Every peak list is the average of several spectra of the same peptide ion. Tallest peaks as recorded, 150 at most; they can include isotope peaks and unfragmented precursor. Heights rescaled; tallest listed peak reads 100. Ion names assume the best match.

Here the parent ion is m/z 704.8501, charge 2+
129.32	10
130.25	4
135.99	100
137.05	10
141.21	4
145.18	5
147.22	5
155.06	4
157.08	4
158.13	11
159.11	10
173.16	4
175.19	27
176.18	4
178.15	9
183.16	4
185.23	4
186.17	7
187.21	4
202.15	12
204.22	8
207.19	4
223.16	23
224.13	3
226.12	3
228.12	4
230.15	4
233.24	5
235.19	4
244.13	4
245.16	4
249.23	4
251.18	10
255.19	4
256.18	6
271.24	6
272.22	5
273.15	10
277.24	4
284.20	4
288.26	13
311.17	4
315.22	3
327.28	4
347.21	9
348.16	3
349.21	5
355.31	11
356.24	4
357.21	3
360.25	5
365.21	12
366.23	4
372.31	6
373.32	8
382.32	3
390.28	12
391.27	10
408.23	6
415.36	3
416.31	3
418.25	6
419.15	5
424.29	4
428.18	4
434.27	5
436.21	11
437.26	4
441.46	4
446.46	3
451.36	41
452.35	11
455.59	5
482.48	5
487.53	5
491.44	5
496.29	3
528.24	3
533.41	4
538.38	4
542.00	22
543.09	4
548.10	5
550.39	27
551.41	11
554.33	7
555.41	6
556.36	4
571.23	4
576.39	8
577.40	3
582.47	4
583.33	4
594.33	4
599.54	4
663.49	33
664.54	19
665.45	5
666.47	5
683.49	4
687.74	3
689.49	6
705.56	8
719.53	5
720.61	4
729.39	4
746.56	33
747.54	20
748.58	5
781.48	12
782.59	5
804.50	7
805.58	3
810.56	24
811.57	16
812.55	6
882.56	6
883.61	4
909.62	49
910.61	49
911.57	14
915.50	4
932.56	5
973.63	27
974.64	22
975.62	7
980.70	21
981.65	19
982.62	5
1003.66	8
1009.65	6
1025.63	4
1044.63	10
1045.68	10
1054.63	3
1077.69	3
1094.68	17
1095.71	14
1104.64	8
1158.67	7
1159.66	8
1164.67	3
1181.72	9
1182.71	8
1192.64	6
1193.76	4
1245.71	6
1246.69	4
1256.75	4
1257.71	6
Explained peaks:
  175.19 y1
  288.26 y2
  451.36 y3
  550.39 y4
  663.49 y5
  810.56 y6
  973.63 y7
  1044.63 y8
  1158.67 y9
  1245.71 y10
  251.18 b2
  365.21 b3
  436.21 b4
  158.13 y1-NH3
  271.24 y2-NH3
  434.27 y3-NH3
  533.41 y4-NH3
  233.24 b2-H2O
  347.21 b3-H2O
  418.25 b4-H2O
  729.39 b6-NH3
  223.16 a2
  408.23 a4
  437.26 b4 iso1
  452.35 y3 iso1
  551.41 y4 iso1
  811.57 y6 iso1
  1246.69 y10 iso1
Matches:
  YSNAYM[Oxidation]LVYIR | confident, 99%
Modified residues: oxidation on M6
Explained intensity: 28%
Stretches of unproven order: none

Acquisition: The sample was taken from Zea mays. Acquired with HCD fragmentation. Fragment m/z values are accurate only to about 0.5.